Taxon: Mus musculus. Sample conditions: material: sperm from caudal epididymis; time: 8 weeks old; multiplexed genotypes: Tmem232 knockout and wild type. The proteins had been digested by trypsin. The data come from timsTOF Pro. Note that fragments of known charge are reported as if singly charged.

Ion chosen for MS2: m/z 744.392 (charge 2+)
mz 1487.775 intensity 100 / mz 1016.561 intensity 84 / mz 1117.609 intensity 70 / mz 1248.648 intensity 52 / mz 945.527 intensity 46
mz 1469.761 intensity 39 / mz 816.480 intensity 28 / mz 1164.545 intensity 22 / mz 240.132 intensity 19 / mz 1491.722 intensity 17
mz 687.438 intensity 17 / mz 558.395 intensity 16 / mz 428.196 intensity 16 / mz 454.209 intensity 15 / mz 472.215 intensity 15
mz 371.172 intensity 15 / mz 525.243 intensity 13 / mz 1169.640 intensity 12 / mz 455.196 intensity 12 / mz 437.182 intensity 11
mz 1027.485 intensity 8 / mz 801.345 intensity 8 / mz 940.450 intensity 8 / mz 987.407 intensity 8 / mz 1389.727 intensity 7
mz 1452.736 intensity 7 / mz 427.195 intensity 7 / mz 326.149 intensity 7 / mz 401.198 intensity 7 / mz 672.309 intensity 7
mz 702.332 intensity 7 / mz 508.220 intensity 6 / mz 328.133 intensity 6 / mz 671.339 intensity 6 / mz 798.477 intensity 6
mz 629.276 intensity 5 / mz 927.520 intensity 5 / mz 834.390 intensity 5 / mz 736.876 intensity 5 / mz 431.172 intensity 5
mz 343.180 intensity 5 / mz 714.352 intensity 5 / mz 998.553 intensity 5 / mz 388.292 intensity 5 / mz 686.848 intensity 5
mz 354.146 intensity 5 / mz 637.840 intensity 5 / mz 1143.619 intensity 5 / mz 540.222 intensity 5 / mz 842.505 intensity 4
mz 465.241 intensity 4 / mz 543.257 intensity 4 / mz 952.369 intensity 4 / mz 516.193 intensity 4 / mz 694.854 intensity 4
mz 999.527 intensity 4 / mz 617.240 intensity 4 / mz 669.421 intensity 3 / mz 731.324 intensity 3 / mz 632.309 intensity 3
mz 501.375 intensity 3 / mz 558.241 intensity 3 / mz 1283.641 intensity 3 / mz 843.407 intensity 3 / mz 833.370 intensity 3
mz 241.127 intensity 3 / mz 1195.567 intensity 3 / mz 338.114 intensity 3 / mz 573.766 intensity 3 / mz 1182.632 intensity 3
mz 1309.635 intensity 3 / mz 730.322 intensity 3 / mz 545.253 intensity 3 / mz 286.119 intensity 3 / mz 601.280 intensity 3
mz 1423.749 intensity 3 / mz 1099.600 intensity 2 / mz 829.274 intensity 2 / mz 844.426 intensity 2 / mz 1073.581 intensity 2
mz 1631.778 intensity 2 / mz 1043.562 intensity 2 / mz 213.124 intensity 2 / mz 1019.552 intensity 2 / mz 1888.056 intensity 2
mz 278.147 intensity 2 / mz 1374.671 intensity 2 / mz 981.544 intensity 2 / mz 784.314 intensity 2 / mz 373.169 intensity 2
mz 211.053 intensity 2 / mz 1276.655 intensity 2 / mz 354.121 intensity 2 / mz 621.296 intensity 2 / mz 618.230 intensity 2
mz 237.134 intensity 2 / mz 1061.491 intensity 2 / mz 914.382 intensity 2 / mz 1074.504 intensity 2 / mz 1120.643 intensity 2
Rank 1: (+26)-VNMTAEEEGLLKK
Confidence in the match: likely, 70%
Lower-ranked matches: anything else, unlikely, 30%
Observed mass: 1486.769 Da
What each peak is: 240.132 -> b2, 343.180 -> a3, 354.146 -> b3-NH3, 371.172 -> b3, 388.292 -> y3, 454.209 -> b4-H2O, 455.196 -> b4-NH3, 501.375 -> y4, 525.243 -> b5-H2O, 543.257 -> b5, 558.395 -> y5, 669.421 -> y6-H2O, 671.339 -> b12++, 672.309 -> b6, 687.438 -> y6, 784.314 -> b7-NH3, 798.477 -> y7-H2O, 801.345 -> b7, 816.480 -> y7, 927.520 -> y8-H2O, 945.527 -> y8, 987.407 -> b9, 998.553 -> y9-H2O, 999.527 -> y9-NH3, 1016.561 -> y9, 1099.600 -> y10-H2O, 1117.609 -> y10, 1195.567 -> b11-H2O, 1248.648 -> y11, 1487.775 -> prec